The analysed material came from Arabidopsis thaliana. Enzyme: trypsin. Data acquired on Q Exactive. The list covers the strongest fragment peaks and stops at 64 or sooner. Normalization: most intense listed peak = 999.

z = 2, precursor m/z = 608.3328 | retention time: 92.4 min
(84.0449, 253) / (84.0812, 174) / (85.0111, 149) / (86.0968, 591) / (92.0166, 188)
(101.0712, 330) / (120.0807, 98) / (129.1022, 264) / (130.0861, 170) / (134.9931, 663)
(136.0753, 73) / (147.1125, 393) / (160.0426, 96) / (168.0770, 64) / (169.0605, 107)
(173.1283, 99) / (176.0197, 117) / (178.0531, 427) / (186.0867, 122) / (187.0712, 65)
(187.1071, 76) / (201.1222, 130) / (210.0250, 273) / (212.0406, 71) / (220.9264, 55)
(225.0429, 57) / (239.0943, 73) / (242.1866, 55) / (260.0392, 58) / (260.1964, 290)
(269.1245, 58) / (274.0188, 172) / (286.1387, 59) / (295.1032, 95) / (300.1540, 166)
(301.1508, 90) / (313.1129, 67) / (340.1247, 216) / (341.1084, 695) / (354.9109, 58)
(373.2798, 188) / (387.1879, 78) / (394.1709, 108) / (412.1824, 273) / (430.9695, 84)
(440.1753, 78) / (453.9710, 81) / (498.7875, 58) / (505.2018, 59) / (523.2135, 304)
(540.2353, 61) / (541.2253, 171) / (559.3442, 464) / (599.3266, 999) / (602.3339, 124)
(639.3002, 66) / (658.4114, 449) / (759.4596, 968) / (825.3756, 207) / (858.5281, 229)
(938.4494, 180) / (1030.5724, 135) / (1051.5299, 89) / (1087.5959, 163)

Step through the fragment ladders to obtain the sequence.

Precursor neutral mass is 1214.651 Da (m/z 608.3328, charge state 2+).

y series, C-terminal end first, starting from the mass of water plus a proton (19.018):
y1 147.1125: +128.0947 = K
y2 260.1964: +113.0839 = L/I
y3 373.2798: +113.0834 = L/I
y? 559.3442: +186.0644 = a gap that fits W, or A + D, or E + G (order open)
y? 658.4114: +99.0672 = V
y? 759.4596: +101.0482 = T
y? 858.5281: +99.0685 = V
y? 1030.5724: +172.0443 = a gap that fits D + G (order open)
y? 1087.5959: +57.0235 = G
Mass difference, last y ion to MH+: 128.06 = Q

From these steps alone: QG<gap 172.0443>VTV<gap 186.0644>LLK. Leu and Ile weigh the same, so both are written L.

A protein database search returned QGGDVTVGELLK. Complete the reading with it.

The gap of 172.0443 is GD, calculated 172.048.
The gap of 186.0644 is GE, calculated 186.064.
Peptide mass: 1214.651 Da (calculated).

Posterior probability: 0.99
Identified fragments:
147.1125  y1+
260.1964  y2+
373.2798  y3+
559.3442  y5+
658.4114  y6+
759.4596  y7+
858.5281  y8+
1030.5724  y10+
1087.5959  y11+
186.0867  b2+
129.1022  y1-H2O+
130.0861  y1-NH3+
242.1866  y2-H2O+
168.0770  b2-H2O+
169.0605  b2-NH3+
340.1247  b4-H2O+
341.1084  b4-NH3+
440.1753  b5-NH3+
540.2353  b6-H2O+
541.2253  b6-NH3+
825.3756  b9-H2O+
938.4494  b10-H2O+
1051.5299  b11-H2O+
101.0712  a1+
599.3266  prec-H2O++
173.1283  VT-CO internal
187.0712  GE internal
201.1222  VT internal
286.1387  VGE internal
300.1540  GEL internal
387.1879  TVGE internal
84.0449  immonium E-H2O
84.0812  immonium K-NH3
86.0968  immonium L/I